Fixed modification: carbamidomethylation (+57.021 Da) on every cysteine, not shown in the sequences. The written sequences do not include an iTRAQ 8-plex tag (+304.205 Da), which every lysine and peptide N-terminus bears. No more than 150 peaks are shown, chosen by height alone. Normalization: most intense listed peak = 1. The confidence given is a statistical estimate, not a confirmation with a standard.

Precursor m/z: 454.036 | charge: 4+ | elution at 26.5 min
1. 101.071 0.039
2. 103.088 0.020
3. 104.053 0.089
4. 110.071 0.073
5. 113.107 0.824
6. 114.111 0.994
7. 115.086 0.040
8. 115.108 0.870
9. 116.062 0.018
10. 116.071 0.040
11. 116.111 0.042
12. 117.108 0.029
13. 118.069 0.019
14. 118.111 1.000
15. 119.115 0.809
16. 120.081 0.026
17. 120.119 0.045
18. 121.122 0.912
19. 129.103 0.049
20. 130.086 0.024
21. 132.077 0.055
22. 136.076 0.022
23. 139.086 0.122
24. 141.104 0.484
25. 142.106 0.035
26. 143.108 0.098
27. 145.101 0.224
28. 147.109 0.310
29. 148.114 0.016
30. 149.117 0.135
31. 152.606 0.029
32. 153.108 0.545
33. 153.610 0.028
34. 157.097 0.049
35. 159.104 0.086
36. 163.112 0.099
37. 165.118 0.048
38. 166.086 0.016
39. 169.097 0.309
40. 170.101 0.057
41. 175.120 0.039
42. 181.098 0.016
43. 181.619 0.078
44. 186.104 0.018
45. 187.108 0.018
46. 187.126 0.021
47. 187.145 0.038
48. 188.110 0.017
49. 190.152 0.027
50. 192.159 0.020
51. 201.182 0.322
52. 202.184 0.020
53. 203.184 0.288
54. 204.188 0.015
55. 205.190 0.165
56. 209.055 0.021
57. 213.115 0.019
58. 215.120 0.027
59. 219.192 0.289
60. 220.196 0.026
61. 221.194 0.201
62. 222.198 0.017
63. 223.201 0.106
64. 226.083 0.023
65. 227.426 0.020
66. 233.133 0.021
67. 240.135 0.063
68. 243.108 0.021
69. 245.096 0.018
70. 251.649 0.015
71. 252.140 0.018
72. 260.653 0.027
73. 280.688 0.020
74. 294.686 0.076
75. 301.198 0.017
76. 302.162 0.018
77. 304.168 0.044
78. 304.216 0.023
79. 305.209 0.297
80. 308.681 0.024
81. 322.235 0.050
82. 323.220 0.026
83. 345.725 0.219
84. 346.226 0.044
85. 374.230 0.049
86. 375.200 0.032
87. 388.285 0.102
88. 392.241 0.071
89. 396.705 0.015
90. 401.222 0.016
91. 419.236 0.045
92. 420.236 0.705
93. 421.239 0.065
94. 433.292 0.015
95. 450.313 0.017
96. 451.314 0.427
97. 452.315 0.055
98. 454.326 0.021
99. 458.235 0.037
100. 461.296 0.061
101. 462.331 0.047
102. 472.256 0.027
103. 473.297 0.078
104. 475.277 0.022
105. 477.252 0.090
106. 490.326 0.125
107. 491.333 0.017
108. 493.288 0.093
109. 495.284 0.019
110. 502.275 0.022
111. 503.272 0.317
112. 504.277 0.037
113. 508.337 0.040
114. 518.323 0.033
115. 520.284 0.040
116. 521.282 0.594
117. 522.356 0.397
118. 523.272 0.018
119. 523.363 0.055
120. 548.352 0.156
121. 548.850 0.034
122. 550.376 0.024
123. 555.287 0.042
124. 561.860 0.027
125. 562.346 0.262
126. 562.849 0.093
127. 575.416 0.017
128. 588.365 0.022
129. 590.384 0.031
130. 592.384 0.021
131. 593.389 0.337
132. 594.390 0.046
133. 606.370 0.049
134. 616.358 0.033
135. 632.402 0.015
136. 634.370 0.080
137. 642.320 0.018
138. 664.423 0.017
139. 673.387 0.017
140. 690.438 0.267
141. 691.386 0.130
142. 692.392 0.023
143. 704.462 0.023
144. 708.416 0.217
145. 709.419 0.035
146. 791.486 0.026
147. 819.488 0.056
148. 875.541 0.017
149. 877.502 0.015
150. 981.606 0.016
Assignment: DTLGKPAAK
ID confidence: 0.99
Elemental formula: C60[13C]21H141N20[15N]3O22
Matched intensity: 58%
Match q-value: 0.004
Precursor neutral mass: 1812.115 Da
Residues the ladder does not order: none
Peak assignments: 113.11 reporter, 114.11 reporter, 115.11 reporter, 116.11 reporter, 117.11 reporter, 118.11 reporter, 119.12 reporter, 120.12 reporter, 121.12 reporter, 305.21 cleaved tag, 345.73 y4++, 346.23 y4++ M+1, 392.24 a1, 420.24 b1, 421.24 b1 M+1, 451.31 y1, 452.32 y1 M+1, 493.29 a2, 503.27 b2-H2O, 504.28 b2-H2O M+1, 521.28 b2, 522.36 y2, 523.36 y2 M+1, 562.35 b5++, 562.85 b5++ M+1, 590.38 y6++, 593.39 y3, 594.39 y3 M+1, 606.37 a3, 616.36 b3-H2O, 634.37 b3, 673.39 b4-H2O, 690.44 y4, 691.39 b4, 692.39 b4 M+1

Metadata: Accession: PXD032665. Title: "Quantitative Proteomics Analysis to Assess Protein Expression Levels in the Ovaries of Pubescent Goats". Species: Capra hircus. Sample details: strain: Anhui white goat; material: ovary; itraq mix: prepubertal and pubertal ovaries. Enzyme: trypsin. Data acquired on Q Exactive HF.